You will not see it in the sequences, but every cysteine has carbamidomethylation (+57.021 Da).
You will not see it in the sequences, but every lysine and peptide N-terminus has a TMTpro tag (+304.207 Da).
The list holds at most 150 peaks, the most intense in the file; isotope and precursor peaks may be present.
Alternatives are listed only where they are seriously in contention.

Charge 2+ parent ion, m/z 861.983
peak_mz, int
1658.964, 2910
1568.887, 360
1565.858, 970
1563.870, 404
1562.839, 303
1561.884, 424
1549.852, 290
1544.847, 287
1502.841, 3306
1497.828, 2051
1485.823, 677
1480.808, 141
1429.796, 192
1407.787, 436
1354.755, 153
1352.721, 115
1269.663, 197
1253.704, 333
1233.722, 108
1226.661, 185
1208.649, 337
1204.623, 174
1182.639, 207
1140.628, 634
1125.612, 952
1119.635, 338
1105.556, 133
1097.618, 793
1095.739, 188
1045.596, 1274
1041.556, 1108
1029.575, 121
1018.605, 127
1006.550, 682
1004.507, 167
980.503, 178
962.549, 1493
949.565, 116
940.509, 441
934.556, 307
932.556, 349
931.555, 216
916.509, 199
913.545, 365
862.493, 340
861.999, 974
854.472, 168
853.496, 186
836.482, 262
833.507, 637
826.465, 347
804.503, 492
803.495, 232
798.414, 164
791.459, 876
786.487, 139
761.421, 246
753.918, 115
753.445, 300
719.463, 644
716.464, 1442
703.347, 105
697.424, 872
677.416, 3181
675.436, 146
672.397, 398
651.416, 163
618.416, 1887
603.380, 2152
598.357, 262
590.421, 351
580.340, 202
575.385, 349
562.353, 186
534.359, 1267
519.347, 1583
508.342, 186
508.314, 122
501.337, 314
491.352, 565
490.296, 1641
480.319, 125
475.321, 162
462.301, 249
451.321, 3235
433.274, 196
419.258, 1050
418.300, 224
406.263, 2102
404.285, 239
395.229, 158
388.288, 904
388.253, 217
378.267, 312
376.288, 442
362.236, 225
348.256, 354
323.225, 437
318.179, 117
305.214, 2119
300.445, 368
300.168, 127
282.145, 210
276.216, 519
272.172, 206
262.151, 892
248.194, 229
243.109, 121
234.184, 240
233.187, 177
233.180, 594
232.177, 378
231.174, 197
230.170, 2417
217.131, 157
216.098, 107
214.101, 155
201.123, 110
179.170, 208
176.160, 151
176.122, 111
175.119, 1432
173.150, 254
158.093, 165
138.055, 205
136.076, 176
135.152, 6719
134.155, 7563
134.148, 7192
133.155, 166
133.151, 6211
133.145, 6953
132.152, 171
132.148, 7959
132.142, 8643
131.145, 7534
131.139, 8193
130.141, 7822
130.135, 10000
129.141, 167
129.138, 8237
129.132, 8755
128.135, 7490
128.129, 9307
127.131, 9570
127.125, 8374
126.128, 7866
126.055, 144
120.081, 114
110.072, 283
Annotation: tag reporter at 126.128 | tag reporter at 127.125 | tag reporter at 127.131 | tag reporter at 128.129 | tag reporter at 128.135 | tag reporter at 129.132 | tag reporter at 129.138 | tag reporter at 129.141 | tag reporter at 130.135 | tag reporter at 130.141 | tag reporter at 131.139 | tag reporter at 131.145 | tag reporter at 132.142 | tag reporter at 132.148 | tag reporter at 132.152 | tag reporter at 133.145 | tag reporter at 133.151 | tag reporter at 133.155 | tag reporter at 134.148 | tag reporter at 134.155 | tag reporter at 135.152 | imm(Y) at 136.076 | whole tag at 305.214 | a1 at 378.267 | b1 at 406.263 | y1 at 451.321 | a2 at 491.352 | b2-H2O at 501.337 | b2 at 519.347 | y2-CH4SO at 534.359 | a3 at 590.421 | y2 at 598.357 | b3 at 618.416 | y3-CH4SO at 697.424 | b4 at 719.463 | y3 at 761.421 | y4-CH4SO at 826.465 | b5 at 833.507 | a6 at 934.556 | y5-CH4SO at 940.509 | b6 at 962.549 | y5 at 1004.507 | y6-CH4SO at 1041.556 | a7 at 1097.618 | y6 at 1105.556 | b7 at 1125.612 | y7-CH4SO at 1140.628 | y7 at 1204.623 | b8-CH4SO at 1208.649 | y8-CH4SO at 1253.704
What it could be:
#1 TIVTNEYM[+15.9949]K (firm, 99%)
Formula: C64[13C]14H129N13[15N]4O23S
Cleavages seen: 8 of 8
Organism: Homo sapiens
Order not shown by the fragments: none

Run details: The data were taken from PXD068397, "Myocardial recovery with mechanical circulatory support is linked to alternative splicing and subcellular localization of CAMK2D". Sample from Homo sapiens. The protease used was trypsin. What were the spectra measured on? Q Exactive HF-X. Fragment peaks have been charge-reduced to 1+ wherever their charge could be determined.